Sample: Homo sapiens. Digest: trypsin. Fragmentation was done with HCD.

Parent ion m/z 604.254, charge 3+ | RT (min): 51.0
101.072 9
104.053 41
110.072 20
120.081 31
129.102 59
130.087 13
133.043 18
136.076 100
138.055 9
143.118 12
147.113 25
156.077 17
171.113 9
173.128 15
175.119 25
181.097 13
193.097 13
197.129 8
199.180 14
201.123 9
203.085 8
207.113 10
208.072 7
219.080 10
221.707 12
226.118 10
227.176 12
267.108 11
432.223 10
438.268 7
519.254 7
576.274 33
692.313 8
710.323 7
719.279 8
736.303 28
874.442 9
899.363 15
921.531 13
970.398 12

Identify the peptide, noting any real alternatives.
SGMYTVAMAYC(+57.02)GSGNNK 90%

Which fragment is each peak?
147.113 y1, 432.223 y4, 519.254 y5, 576.274 y6, 736.303 y7, 899.363 y8, 970.398 y9, 710.323 b7, 129.102 y1-H2O, 130.087 y1-NH3, 719.279 y7-NH3, 692.313 b7-H2O, 143.118 int(VA-CO), 171.113 int(VA), 173.128 int(TV-CO), 201.123 int(TV), 203.085 int(AM), 104.053 imm M, 133.043 imm C(cam), 136.076 imm Y